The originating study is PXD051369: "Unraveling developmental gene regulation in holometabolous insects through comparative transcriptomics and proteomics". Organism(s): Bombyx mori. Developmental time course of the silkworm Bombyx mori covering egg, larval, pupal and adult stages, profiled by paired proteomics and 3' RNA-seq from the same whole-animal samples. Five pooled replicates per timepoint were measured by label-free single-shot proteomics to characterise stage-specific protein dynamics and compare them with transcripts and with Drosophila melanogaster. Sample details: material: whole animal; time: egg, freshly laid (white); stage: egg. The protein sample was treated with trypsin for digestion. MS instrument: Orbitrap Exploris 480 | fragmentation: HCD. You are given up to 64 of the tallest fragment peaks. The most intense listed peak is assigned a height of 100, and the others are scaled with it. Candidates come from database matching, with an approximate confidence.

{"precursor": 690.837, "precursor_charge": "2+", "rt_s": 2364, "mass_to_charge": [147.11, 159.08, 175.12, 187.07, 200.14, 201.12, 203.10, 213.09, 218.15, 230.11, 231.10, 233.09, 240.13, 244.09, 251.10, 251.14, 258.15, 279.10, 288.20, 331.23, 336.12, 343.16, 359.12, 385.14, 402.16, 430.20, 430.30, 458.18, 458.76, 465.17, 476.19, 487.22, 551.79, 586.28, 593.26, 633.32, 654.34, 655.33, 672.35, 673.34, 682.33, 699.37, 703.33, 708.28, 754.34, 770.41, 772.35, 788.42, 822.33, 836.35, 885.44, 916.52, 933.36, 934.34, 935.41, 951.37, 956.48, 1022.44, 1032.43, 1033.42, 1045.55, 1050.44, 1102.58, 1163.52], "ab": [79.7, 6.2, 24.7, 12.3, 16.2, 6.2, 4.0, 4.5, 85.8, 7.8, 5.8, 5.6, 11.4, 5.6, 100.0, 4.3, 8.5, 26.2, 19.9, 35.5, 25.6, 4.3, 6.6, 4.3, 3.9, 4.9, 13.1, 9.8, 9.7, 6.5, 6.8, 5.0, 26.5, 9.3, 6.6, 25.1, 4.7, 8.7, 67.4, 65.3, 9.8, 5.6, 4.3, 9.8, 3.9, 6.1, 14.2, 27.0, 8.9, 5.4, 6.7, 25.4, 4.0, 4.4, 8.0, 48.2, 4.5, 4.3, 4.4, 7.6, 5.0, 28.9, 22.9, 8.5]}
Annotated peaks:
* 147.11 = y1
* 218.15 = y2
* 331.23 = y3
* 430.30 = y4
* 788.42 = y7
* 916.52 = y8
* 458.76 = y8++
* 1045.55 = y9
* 1102.58 = y10
* 551.79 = y10++
* 633.32 = y11++
* 279.10 = b2
* 336.12 = b3
* 465.17 = b4
* 593.26 = b5
* 708.28 = b6
* 822.33 = b7
* 951.37 = b8
* 476.19 = b8++
* 1050.44 = b9
* 1163.52 = b10
* 200.14 = y2-H2O
* 201.12 = y2-NH3
* 770.41 = y7-H2O
* 933.36 = b8-H2O
* 934.34 = b8-NH3
* 1032.43 = b9-H2O
* 251.10 = a2
* 1022.44 = a9
* 159.08 = int GE-CO
* 187.07 = int GE
* 240.13 = int EK-H2O
* 244.09 = int NE
* 258.15 = int EK
* 343.16 = int NEV
* 359.12 = int DNE
* 430.20 = int GEKD
* 487.22 = int EKDN
ID: DYGEKDNEVLAK (secure)
PTMs: none | Protein: Endoplasmic reticulum resident protein 29 (A0A8R1WIC2) | Protein positions: 83-94 | Taxon: Bombyx mori | Measured neutral mass: 1379.659 Da